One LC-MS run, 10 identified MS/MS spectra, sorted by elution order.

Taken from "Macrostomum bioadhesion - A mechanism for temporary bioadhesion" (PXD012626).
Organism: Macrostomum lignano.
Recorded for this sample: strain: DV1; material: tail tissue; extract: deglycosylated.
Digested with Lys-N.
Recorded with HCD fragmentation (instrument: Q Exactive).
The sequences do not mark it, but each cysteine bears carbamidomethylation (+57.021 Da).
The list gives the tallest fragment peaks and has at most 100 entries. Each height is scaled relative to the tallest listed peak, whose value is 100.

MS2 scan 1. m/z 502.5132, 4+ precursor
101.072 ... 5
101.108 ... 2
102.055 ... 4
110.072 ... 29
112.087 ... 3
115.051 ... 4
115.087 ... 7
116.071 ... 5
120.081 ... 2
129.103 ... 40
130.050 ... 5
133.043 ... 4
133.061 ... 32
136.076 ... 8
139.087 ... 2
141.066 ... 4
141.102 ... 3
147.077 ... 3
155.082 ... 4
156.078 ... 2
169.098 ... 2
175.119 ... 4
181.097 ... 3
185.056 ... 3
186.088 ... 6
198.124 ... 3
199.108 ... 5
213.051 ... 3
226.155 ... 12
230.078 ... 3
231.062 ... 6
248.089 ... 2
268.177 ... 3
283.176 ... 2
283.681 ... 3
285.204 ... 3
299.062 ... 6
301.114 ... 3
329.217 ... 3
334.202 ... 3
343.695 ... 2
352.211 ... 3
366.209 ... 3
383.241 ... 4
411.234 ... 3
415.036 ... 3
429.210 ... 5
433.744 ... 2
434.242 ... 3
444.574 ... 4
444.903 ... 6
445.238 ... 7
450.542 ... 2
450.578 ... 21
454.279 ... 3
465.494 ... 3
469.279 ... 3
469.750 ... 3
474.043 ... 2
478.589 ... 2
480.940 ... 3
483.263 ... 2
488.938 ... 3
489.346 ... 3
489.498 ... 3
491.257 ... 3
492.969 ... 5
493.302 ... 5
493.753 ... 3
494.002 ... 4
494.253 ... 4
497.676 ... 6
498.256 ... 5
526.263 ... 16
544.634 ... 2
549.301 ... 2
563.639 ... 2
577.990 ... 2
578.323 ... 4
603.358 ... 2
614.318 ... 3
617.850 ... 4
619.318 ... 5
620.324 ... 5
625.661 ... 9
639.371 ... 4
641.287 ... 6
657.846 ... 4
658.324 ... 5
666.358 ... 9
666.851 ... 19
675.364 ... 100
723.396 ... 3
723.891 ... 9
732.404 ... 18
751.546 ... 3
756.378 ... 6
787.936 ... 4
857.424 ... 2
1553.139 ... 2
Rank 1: KRHATHIRAYDPKGGADN (prob. 99%)
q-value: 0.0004
Precursor neutral mass: 2006.024 Da
Residues the ladder does not order: K1-R2, H3-A4, T5-H6, I7-R8, A9-Y10
Ions assigned: 101.108: a1 | 110.072: immonium H | 112.087: immonium R-NH3 | 115.051: y1-H2O | 133.061: y1 | 136.076: immonium Y | 186.088: internal-GGA | 226.155: internal-PK | 230.078: y2-H2O | 231.062: y2-NH3 | 248.089: y2 | 268.177: b2-NH3 | 283.176: internal-PKG | 285.204: b2 | 301.114: y3-H2O | 334.202: b8+++ | 366.209: b6++ | 411.234: internal-PKGGA | 450.578: b11+++ | 493.302: b4 | 498.256: parent-NH3++++ | 526.263: internal-PKGGAD | 544.634: b14+++ | 563.639: b15+++ | 617.850: b10++ | 625.661: b17+++ | 641.287: y7-NH3 | 658.324: y7 | 666.358: b11-H2O++ | 666.851: b11-NH3++ | 675.364: b11++ | 723.891: b12++ | 787.936: b13++

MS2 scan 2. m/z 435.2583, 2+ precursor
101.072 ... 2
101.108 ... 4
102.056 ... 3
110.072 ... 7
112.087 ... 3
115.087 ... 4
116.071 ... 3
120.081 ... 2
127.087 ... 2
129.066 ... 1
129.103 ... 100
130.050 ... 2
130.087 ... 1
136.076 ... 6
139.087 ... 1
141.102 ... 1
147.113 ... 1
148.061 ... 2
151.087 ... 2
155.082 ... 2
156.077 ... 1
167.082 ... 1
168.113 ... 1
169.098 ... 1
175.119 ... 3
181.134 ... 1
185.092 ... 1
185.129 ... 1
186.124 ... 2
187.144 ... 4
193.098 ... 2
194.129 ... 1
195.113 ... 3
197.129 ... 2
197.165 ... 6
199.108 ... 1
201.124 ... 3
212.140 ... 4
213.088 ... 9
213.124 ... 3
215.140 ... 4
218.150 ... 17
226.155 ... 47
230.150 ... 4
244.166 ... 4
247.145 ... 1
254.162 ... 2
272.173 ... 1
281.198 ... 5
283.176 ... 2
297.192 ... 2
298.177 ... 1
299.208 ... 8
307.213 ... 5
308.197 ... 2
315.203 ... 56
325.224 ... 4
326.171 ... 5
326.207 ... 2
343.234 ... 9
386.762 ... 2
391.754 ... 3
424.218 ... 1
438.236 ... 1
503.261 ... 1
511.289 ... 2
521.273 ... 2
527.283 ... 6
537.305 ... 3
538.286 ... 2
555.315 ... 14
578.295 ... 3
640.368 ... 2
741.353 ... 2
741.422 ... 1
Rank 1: KTIPDPKA (prob. 99%)
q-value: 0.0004
Precursor neutral mass: 868.502 Da
Residues the ladder does not order: P4-D5, K7-A8
Ions assigned: 101.108: a1 | 201.124: y2-NH3 | 212.140: b2-H2O | 213.124: b2-NH3 | 218.150: y2 | 230.150: b2 | 297.192: y3-H2O | 298.177: y3-NH3 | 315.203: y3 | 325.224: b3-H2O | 326.171: internal-IPD | 326.207: b3-NH3 | 343.234: b3 | 438.236: internal-PDPK | 527.283: y5 | 537.305: b5-H2O | 538.286: b5-NH3 | 555.315: b5 | 640.368: y6 | 741.422: y7

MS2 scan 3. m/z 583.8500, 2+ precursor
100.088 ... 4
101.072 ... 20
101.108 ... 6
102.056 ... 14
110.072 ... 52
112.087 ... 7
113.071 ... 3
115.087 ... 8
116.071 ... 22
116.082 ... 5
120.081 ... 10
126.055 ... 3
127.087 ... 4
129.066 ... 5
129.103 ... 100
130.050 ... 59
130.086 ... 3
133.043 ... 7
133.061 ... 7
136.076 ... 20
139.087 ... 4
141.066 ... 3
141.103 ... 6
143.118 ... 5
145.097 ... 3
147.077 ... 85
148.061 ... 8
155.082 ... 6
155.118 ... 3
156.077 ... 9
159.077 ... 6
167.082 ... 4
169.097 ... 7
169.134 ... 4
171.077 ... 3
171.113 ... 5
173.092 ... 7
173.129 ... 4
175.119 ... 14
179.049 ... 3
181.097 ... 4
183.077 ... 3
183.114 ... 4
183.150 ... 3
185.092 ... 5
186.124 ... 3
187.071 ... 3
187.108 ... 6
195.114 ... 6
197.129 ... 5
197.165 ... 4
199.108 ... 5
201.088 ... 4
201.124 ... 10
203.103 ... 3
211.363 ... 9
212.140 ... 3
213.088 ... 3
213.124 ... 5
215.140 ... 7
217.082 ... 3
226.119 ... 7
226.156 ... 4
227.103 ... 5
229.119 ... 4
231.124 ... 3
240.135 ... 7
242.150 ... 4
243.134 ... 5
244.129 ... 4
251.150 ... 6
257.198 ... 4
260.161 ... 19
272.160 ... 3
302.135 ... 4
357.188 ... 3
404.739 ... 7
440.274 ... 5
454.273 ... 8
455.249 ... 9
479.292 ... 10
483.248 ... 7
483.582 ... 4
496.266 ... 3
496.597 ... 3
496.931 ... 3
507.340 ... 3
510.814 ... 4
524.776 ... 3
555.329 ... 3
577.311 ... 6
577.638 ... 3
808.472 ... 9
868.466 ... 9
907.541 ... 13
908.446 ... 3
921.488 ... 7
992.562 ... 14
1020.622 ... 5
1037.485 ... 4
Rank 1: KKHLTAEVLQ (prob. 98%)
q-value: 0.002
Precursor neutral mass: 1165.685 Da
Residues the ladder does not order: H3-L4, T5-E7
Ions assigned: 101.072: immonium Q | 101.108: a1 | 102.056: immonium E | 110.072: immonium H | 129.066: y1-H2O | 130.050: y1-NH3 | 147.077: y1 | 242.150: y2-H2O | 243.134: y2-NH3 | 257.198: b2 | 260.161: y2 | 302.135: internal-TAE | 404.739: b7++ | 454.273: b8++ | 507.340: b4 | 510.814: b9++ | 808.472: b7 | 907.541: b8 | 1020.622: b9

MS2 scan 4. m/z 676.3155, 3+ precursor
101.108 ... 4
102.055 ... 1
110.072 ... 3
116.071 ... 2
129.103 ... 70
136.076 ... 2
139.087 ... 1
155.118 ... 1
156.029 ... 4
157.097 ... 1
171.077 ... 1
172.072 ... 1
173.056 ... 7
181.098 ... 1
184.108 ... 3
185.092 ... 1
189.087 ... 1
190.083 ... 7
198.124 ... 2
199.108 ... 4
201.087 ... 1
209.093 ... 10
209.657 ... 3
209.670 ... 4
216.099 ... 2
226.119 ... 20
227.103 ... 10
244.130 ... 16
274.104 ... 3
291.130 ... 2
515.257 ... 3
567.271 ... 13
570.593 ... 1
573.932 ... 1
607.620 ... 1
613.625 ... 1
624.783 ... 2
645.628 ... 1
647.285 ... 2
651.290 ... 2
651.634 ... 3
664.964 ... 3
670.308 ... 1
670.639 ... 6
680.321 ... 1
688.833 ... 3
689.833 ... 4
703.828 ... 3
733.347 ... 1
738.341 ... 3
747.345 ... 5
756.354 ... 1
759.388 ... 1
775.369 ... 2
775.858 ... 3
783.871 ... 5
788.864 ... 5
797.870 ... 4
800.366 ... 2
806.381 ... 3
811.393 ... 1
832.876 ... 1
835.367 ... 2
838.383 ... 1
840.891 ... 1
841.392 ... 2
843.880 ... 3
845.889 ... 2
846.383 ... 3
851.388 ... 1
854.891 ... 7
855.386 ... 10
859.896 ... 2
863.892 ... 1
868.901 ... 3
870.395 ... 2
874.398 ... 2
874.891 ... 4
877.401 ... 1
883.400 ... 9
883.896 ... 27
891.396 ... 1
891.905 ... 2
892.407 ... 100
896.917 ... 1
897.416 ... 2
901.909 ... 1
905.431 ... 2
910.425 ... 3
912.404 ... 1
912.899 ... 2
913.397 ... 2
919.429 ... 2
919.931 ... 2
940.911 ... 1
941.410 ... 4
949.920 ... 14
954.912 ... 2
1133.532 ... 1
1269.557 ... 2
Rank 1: KDPSSSRPYRSDCLSTNG (prob. 90%)
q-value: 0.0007
Precursor neutral mass: 2025.925 Da
Residues the ladder does not order: S5-R7, P8-D12, C13-S15, N17-G18
Ions assigned: 101.108: a1 | 136.076: immonium Y | 157.097: internal-PS-CO | 171.077: internal-ST-H2O | 172.072: y2-H2O | 173.056: y2-NH3 | 185.092: internal-PS | 189.087: internal-ST | 190.083: y2 | 216.099: internal-TN | 226.119: b2-H2O | 227.103: b2-NH3 | 244.130: b2 | 274.104: y3-NH3 | 291.130: y3 | 515.257: internal-PSSSR | 670.308: parent-H2O+++ | 670.639: parent-NH3+++ | 680.321: b12-NH3++ | 688.833: b12++ | 800.366: y14++ | 835.367: y15-NH3++ | 843.880: y15++ | 859.896: b15-H2O++ | 868.901: b15++ | 883.400: y16-H2O++ | 883.896: y16-NH3++ | 892.407: y16++ | 910.425: b16-H2O++ | 919.429: b16++ | 919.931: b16++ isotope | 940.911: y17-H2O++ | 941.410: y17-NH3++ | 949.920: y17++ | 1269.557: y11

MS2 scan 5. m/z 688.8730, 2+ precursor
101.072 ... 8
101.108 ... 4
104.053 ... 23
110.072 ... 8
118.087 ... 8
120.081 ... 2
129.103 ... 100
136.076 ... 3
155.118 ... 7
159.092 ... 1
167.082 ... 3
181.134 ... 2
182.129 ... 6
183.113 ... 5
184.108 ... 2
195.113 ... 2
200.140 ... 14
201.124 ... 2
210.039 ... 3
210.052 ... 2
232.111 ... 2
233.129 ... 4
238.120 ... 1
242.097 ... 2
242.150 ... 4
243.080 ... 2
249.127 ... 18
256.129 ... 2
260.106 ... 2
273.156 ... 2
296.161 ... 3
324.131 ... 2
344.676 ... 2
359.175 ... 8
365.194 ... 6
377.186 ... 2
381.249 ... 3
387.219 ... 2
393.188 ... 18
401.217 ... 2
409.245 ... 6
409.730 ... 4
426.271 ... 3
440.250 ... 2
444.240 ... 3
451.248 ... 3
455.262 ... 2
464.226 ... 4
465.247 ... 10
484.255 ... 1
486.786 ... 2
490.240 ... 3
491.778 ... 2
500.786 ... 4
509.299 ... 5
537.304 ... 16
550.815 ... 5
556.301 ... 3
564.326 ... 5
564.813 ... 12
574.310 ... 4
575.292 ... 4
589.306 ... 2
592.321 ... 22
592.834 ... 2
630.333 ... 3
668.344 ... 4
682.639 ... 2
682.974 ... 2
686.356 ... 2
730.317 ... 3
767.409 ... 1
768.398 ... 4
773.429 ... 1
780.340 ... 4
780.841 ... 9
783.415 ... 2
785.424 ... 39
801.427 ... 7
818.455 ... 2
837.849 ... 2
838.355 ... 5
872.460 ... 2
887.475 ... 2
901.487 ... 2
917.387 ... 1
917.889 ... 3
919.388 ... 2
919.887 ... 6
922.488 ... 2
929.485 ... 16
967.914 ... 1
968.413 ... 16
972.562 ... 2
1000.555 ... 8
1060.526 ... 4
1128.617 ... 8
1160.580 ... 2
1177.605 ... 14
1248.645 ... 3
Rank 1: KAPSAHPPTLQMV (prob. 99%)
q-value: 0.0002
Precursor neutral mass: 1375.731 Da
Residues the ladder does not order: P3-A5, P7-T9
Ions assigned: 101.072: immonium Q | 101.108: a1 | 104.053: immonium M | 110.072: immonium H | 118.087: y1 | 182.129: b2-H2O | 183.113: b2-NH3 | 200.140: b2 | 238.120: internal-APS-H2O | 249.127: y2 | 256.129: internal-APS | 296.161: internal-PPT | 359.175: y3-H2O | 377.186: y3 | 393.188: internal-PSAH | 409.245: internal-PPTL | 440.250: internal-PTLQ | 444.240: b9++ | 455.262: b5 | 490.240: internal-PSAHP | 491.778: b10-H2O++ | 500.786: b10++ | 537.304: internal-PPTLQ | 556.301: b11-NH3++ | 564.326: a6 | 564.813: b11++ | 574.310: b6-H2O | 575.292: b6-NH3 | 589.306: y11++ | 592.321: b6 | 630.333: b12++ | 668.344: internal-PPTLQM | 767.409: y7-H2O | 768.398: y7-NH3 | 785.424: y7 | 887.475: b9 | 922.488: y8 | 972.562: a10 | 1000.555: b10 | 1128.617: b11 | 1160.580: y11-NH3 | 1177.605: y11 | 1248.645: y12

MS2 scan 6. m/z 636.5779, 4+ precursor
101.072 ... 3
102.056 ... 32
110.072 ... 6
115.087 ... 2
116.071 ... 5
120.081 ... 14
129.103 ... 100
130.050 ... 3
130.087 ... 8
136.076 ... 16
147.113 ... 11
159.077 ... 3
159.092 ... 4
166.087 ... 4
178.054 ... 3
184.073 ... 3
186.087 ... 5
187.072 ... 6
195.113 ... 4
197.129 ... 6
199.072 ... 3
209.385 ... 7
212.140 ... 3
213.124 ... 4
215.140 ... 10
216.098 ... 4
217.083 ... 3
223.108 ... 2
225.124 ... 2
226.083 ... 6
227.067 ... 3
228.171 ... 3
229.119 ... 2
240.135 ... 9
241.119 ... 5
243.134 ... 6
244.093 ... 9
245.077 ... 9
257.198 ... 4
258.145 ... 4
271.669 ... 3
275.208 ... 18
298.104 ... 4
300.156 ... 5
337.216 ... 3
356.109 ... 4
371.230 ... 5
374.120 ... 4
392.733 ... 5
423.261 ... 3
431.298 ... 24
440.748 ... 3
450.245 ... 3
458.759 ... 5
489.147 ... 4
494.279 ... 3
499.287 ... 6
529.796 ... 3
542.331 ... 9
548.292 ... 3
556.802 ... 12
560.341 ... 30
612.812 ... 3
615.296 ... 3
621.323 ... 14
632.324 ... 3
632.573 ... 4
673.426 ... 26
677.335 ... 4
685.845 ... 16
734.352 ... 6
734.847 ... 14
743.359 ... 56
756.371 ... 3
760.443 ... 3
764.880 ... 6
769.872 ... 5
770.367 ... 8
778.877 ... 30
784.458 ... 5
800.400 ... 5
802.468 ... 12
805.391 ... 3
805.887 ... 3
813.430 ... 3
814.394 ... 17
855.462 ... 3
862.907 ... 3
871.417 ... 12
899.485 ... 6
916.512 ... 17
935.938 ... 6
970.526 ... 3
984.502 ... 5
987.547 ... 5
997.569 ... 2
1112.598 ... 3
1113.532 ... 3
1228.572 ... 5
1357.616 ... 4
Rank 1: KELEDRLLDEEDAANELEGVKK (prob. 99%)
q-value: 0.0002
Precursor neutral mass: 2542.282 Da
Residues the ladder does not order: K1-E2, E4-D5, R6-L8, G19-V20
Ions assigned: 102.056: immonium E | 129.103: y1-H2O | 130.087: y1-NH3 | 147.113: y1 | 159.077: internal-DA-CO | 186.087: internal-AN | 187.072: internal-DA | 215.140: internal-EL-CO | 216.098: internal-NE-CO | 217.083: internal-ED-CO | 225.124: internal-EL-H2O | 226.083: internal-NE-H2O | 227.067: internal-ED-H2O | 228.171: internal-VK | 229.119: internal-LD | 240.135: b2-H2O | 241.119: b2-NH3 | 243.134: internal-EL | 244.093: internal-NE | 245.077: internal-ED | 257.198: y2-H2O | 258.145: b2 | 271.669: y5-H2O++ | 275.208: y2 | 300.156: internal-LEG | 337.216: y6++ | 356.109: internal-DEE-H2O | 371.230: b3 | 374.120: internal-DEE | 392.733: y7-H2O++ | 431.298: y4 | 450.245: y8-NH3++ | 458.759: y8++ | 489.147: internal-DEED | 494.279: y9++ | 499.287: b8++ | 529.796: y10++ | 542.331: y5-H2O | 548.292: b9-NH3++ | 556.802: b9++ | 560.341: y5 | 612.812: b10-NH3++ | 615.296: b5 | 621.323: b10++ | 632.324: parent-NH3++++ | 632.573: parent-NH3++++ isotope | 673.426: y6 | 677.335: b11-NH3++ | 685.845: b11++ | 734.352: b12-H2O++ | 734.847: b12-NH3++ | 743.359: b12++ | 769.872: b13-H2O++ | 770.367: b13-NH3++ | 778.877: b13++ | 784.458: y7-H2O | 802.468: y7 | 805.391: b14-H2O++ | 805.887: b14-NH3++ | 814.394: b14++ | 862.907: b15-NH3++ | 871.417: b15++ | 899.485: y8-NH3 | 916.512: y8 | 935.938: b16++ | 970.526: y9-NH3 | 987.547: y9 | 997.569: b8 | 1112.598: b9

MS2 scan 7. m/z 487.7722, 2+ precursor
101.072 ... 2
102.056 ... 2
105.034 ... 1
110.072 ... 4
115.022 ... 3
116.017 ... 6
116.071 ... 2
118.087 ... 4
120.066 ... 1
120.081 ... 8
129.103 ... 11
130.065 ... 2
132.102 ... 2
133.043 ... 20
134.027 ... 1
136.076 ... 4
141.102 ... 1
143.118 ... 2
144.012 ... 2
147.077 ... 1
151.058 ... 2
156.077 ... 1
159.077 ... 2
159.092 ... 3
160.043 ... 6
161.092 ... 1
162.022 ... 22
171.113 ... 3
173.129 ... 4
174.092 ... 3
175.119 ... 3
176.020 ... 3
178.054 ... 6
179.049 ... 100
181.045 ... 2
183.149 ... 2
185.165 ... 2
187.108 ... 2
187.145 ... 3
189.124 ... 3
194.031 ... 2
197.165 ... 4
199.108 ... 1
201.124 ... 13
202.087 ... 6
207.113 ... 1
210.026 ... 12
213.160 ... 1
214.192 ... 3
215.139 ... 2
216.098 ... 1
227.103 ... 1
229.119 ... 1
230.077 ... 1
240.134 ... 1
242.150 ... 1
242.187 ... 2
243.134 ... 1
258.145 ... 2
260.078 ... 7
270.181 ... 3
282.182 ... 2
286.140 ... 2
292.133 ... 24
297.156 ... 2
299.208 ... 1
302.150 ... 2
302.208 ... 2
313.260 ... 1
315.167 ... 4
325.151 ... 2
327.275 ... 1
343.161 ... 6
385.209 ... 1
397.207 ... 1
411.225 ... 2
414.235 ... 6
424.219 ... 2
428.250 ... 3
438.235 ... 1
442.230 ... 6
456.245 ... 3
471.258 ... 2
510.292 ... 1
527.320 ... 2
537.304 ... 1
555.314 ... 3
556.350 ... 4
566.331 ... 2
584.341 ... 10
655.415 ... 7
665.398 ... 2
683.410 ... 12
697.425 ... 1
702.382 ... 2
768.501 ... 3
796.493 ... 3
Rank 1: KLGDGLVLC (prob. 99%)
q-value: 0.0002
Precursor neutral mass: 973.530 Da
Residues the ladder does not order: K1-L2
Ions assigned: 133.043: immonium C(cam) | 179.049: y1 | 199.108: b4-NH3++ | 214.192: a2 | 230.077: internal-GDG | 242.187: b2 | 270.181: internal-GLV | 282.182: b3-NH3 | 286.140: internal-LGD | 292.133: y2 | 299.208: b3 | 343.161: internal-LGDG | 385.209: internal-DGLV | 397.207: b4-NH3 | 414.235: b4 | 471.258: b5 | 556.350: a6 | 566.331: b6-H2O | 584.341: b6 | 655.415: a7 | 665.398: b7-H2O | 683.410: b7 | 768.501: a8 | 796.493: b8

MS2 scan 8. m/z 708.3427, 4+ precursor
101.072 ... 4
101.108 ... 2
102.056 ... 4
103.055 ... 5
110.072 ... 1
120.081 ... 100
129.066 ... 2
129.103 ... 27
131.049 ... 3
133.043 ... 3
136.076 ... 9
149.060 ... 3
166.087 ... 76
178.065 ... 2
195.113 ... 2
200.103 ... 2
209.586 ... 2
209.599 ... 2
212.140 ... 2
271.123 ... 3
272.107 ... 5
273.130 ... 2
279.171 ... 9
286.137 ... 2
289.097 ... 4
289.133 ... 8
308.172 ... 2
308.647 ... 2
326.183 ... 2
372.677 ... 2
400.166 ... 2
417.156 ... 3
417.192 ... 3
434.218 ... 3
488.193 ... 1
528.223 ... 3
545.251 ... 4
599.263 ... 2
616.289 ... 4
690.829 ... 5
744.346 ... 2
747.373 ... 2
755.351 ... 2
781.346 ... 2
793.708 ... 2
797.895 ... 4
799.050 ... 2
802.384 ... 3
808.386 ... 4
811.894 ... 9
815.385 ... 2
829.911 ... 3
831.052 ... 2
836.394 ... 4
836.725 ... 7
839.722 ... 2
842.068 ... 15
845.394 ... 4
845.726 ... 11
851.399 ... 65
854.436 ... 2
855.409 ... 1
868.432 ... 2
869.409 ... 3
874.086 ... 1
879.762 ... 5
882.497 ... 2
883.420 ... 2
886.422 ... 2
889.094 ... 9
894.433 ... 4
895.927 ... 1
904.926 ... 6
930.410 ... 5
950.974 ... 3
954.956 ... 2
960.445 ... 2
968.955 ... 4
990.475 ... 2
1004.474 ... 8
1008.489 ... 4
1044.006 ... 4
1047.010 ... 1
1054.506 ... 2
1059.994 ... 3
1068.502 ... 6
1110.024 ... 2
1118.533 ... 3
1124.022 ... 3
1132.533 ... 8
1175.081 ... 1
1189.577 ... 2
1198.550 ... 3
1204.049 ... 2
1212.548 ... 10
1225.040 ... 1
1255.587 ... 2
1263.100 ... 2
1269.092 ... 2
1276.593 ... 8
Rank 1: KCQQAQADLESVQRESRGYSTEIF (prob. 99%)
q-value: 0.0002
Precursor neutral mass: 2829.342 Da
Residues the ladder does not order: K1-C2, S11-E15, S16-T21
Ions assigned: 101.072: immonium Q | 101.108: a1 | 102.056: immonium E | 120.081: immonium F | 133.043: immonium C(cam) | 136.076: immonium Y | 166.087: y1 | 200.103: internal-QA | 271.123: b2-H2O | 272.107: b2-NH3 | 273.130: b4++ | 279.171: y2 | 289.097: internal-CQ | 289.133: b2 | 308.647: b5++ | 372.677: b6++ | 400.166: b3-NH3 | 417.156: internal-CQQ | 417.192: b3 | 488.193: internal-CQQA | 528.223: b4-NH3 | 545.251: b4 | 599.263: b5-NH3 | 616.289: b5 | 744.346: b6 | 808.386: b21+++ | 815.385: b7 | 829.911: y14++ | 851.399: b22+++ | 886.422: b15++ | 889.094: b23+++ | 894.433: y15++ | 930.410: b8 | 950.974: y16++ | 1008.489: y17++ | 1044.006: y18++ | 1263.100: y22-NH3++ | 1276.593: b22++

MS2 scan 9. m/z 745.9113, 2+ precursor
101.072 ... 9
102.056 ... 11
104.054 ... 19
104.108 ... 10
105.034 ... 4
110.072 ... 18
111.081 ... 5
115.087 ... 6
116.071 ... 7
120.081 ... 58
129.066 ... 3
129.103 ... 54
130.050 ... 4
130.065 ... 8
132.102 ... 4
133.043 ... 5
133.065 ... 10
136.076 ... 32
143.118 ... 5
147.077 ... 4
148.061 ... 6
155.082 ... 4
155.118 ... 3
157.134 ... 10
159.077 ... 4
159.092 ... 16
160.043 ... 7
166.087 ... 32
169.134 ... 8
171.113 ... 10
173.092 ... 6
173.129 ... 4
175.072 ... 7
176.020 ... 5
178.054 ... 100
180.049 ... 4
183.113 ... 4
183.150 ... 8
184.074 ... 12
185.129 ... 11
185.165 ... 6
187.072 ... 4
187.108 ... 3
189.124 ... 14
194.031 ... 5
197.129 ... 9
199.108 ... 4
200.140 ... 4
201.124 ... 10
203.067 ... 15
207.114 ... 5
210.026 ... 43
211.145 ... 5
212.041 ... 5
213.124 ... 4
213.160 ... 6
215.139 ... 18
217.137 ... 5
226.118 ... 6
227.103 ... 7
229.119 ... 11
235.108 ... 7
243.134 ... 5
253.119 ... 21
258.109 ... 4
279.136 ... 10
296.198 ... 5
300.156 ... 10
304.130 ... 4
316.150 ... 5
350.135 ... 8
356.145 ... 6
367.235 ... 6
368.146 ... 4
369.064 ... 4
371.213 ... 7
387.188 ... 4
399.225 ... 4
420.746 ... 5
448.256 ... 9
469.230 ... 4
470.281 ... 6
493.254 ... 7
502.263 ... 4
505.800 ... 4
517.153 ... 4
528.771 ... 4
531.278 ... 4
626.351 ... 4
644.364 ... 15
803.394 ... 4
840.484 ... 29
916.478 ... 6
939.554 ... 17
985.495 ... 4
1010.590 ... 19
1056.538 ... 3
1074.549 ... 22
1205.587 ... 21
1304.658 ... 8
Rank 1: KTVSDLPVVAIDSF (prob. 99%)
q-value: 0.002
Precursor neutral mass: 1489.808 Da
Residues the ladder does not order: K1-D5
Ions assigned: 120.081: immonium F | 166.087: y1 | 213.124: b2-NH3 | 235.108: y2-H2O | 253.119: y2 | 296.198: internal-PVV | 300.156: internal-AID | 316.150: internal-SDL | 350.135: y3-H2O | 367.235: internal-PVVA | 368.146: y3 | 371.213: b7++ | 387.188: internal-AIDS | 399.225: b4-NH3 | 420.746: b8++ | 470.281: b9++ | 505.800: b10++ | 531.278: b5 | 626.351: b6-H2O | 644.364: b6 | 840.484: b8 | 939.554: b9 | 1010.590: b10
Likely co-fragmented peptide: KTFAPEEISAMVLG (2+), giving 189.124: y2 | 448.256: b4 | 803.394: b7 | 916.478: b8 | 1074.549: b10 | 1205.587: b11 | 1304.658: b12

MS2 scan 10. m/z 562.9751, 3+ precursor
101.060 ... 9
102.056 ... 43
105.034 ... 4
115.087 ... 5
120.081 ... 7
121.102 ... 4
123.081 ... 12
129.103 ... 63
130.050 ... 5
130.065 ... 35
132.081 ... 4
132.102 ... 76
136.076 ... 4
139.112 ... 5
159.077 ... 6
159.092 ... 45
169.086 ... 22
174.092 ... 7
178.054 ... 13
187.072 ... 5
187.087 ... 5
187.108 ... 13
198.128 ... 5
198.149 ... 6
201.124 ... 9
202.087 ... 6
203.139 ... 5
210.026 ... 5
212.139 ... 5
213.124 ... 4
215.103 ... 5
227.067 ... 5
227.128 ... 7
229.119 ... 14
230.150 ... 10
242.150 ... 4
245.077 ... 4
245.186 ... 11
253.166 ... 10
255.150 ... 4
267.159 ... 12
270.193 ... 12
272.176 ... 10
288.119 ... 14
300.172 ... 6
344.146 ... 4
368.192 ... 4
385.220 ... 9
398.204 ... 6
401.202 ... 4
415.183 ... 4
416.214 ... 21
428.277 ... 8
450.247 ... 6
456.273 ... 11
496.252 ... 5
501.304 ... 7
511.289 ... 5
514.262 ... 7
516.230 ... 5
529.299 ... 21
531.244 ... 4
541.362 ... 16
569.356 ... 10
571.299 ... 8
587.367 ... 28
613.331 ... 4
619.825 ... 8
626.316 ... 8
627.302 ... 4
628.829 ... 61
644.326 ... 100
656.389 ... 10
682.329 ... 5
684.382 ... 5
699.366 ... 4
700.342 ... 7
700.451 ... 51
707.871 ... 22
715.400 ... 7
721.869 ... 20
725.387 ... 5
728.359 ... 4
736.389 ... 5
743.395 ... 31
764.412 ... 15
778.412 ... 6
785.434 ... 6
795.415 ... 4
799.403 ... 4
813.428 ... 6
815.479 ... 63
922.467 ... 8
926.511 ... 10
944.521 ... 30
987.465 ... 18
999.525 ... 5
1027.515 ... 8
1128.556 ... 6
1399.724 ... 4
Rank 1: KTGEIDVEDLRWLL (prob. 99%)
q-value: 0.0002
Precursor neutral mass: 1685.903 Da
Residues the ladder does not order: K1-T2, G3-E4
Ions assigned: 102.056: immonium E | 132.102: y1 | 159.077: internal-TG | 159.092: immonium W | 187.072: internal-GE | 187.108: internal-DV-CO | 201.124: internal-ID-CO | 212.139: b2-H2O | 213.124: b2-NH3 | 215.103: internal-DV | 227.067: internal-ED-H2O | 229.119: internal-ID | 230.150: b2 | 245.077: internal-ED | 245.186: y2 | 270.193: internal-LR | 272.176: internal-WL-CO | 288.119: internal-TGE | 300.172: internal-WL | 344.146: internal-DVE | 385.220: internal-DLR | 398.204: b4-H2O | 401.202: internal-TGEI | 415.183: internal-GEID | 416.214: b4 | 456.273: internal-LRW | 501.304: a5 | 511.289: b5-H2O | 514.262: internal-EDLR | 529.299: b5 | 569.356: y4-H2O | 571.299: y9-NH3++ | 587.367: y4 | 619.825: b11-H2O++ | 626.316: b6-H2O | 627.302: b6-NH3 | 628.829: b11++ | 644.326: b6 | 700.451: y5 | 715.400: a7 | 721.869: b12++ | 725.387: b7-H2O | 743.395: b7 | 778.412: b13++ | 815.479: y6 | 926.511: y7-H2O | 944.521: y7 | 987.465: b9